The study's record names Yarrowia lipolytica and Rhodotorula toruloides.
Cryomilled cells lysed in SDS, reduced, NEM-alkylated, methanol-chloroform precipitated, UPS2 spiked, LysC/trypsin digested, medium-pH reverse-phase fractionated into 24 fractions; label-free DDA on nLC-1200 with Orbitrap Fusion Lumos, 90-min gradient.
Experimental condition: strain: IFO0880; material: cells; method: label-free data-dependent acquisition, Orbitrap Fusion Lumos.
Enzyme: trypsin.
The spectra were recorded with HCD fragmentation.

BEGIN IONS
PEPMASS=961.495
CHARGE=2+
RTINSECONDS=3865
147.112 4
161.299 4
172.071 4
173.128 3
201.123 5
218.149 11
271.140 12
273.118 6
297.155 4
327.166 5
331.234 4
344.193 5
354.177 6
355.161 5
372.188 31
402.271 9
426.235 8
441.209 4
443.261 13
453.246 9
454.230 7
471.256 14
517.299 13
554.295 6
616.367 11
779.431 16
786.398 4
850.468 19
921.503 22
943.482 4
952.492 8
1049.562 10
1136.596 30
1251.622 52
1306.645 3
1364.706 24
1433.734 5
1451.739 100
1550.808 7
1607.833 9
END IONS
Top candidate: VTNGVSLDSQAAYVDAIAK
Confidence: very strong
Modifications: none
Cleavages seen: 17 of 18
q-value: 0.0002
Precursor neutral mass: 1920.975 Da
Order taken from the database: V1-T2
Fragment assignments: 147.11 = y1, 218.15 = y2, 331.23 = y3, 402.27 = y4, 517.30 = y5, 616.37 = y6, 779.43 = y7, 850.47 = y8, 921.50 = y9, 1049.56 = y10, 1136.60 = y11, 1251.62 = y12, 1364.71 = y13, 1451.74 = y14, 1550.81 = y15, 1607.83 = y16, 201.12 = b2, 372.19 = b4, 471.26 = b5, 786.40 = b8, 1433.73 = y14-18, 297.16 = b3-18, 354.18 = b4-18, 355.16 = b4-17, 453.25 = b5-18, 454.23 = b5-17, 173.13 = a2, 344.19 = a4, 443.26 = a5, 952.49 = precursor-18(2+), 172.07 = internal NG, 271.14 = internal NGV, 273.12 = internal TNG